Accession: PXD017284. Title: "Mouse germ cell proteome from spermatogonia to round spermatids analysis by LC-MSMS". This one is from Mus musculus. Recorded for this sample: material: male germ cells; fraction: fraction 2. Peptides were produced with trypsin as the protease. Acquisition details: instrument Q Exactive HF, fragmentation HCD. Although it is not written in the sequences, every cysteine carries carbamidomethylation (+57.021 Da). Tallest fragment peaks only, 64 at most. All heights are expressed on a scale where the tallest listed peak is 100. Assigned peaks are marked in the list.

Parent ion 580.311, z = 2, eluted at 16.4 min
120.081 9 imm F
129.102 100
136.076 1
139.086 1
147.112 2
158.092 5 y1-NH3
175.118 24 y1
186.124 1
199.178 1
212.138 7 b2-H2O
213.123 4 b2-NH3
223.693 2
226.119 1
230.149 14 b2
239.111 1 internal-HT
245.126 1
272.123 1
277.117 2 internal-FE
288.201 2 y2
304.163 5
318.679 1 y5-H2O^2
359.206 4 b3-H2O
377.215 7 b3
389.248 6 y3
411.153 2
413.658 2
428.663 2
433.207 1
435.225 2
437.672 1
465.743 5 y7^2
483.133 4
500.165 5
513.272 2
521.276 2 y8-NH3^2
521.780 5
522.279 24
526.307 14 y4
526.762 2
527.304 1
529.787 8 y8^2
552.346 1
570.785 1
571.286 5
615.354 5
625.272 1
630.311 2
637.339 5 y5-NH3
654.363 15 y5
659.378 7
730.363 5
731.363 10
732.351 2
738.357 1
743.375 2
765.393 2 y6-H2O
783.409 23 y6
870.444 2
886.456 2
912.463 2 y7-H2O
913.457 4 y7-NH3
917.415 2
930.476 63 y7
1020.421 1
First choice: TKFEQHTIR
Confidence: confident
Modified residues: none
Elemental formula: C51H82N16O15
Share of listed intensity explained: 51%
Bond coverage: 8 of 8
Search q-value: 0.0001
Protein match: Mitofusin-1 (Mfn1, Q811U4)
Species: Mus musculus
Neutral mass: 1158.607 Da